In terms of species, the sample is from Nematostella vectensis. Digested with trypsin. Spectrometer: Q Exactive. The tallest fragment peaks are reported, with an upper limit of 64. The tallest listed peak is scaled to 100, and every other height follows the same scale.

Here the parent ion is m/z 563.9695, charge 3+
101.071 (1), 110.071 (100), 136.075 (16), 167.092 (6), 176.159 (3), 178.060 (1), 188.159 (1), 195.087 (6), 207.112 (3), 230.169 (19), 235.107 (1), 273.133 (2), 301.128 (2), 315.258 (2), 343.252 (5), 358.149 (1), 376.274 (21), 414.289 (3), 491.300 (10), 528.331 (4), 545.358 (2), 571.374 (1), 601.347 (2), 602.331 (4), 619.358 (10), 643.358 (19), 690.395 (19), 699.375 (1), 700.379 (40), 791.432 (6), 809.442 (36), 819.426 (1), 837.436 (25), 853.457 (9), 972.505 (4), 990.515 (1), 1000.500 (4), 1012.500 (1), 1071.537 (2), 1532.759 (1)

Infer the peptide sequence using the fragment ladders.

The precursor has m/z 563.9695 and charge 3+, which gives a neutral mass of 1688.887 Da.

y series, reading in from the C-terminus, initial value water plus a proton (19.018):
y1 376.274: +357.256 = K(+229.16)
y2 491.300: +115.026 = D
y3 619.358: +128.058 = Q
y4 690.395: +71.037 = A
y5 853.457: +163.062 = Y
y6 990.515: +137.058 = H
Between the last y ion and the whole peptide (MH+): 699.38 = a gap that this step does not resolve

b ions in order from the N-terminus, measured from a proton (1.007):
b1 343.252: +342.245 = L/I with the terminal +229.16
b2 414.289: +71.037 = A
b3 528.331: +114.042 = N
b4 643.358: +115.027 = D
b5 700.379: +57.021 = G
b6 837.436: +137.057 = H
b7 1000.500: +163.064 = Y
b8 1071.537: +71.037 = A
How far from the last b ion to MH+ minus water? 600.35 = a gap that this step does not resolve

matched_peptide = (+229.16)-LANDGHYAQDK(+229.16); calculated_mass = 1688.889 Da. Telling L from I takes more than these masses.

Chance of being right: 0.99
Matched peaks: 376.27 (y1), 491.30 (y2), 619.36 (y3), 690.40 (y4), 853.46 (y5), 990.52 (y6), 343.25 (b1), 414.29 (b2), 528.33 (b3), 643.36 (b4), 700.38 (b5), 837.44 (b6), 1000.50 (b7), 1071.54 (b8), 601.35 (y3-H2O), 602.33 (y3-NH3), 972.51 (y6-H2O), 819.43 (b6-H2O), 315.26 (a1), 809.44 (a6), 167.09 (int(GH-CO)), 195.09 (int(GH)), 207.11 (int(YA-CO)), 235.11 (int(YA)), 273.13 (int(HY-CO)), 301.13 (int(HY)), 358.15 (int(GHY)), 101.07 (immonium Q), 110.07 (immonium H), 136.08 (immonium Y), 230.17 (whole tag)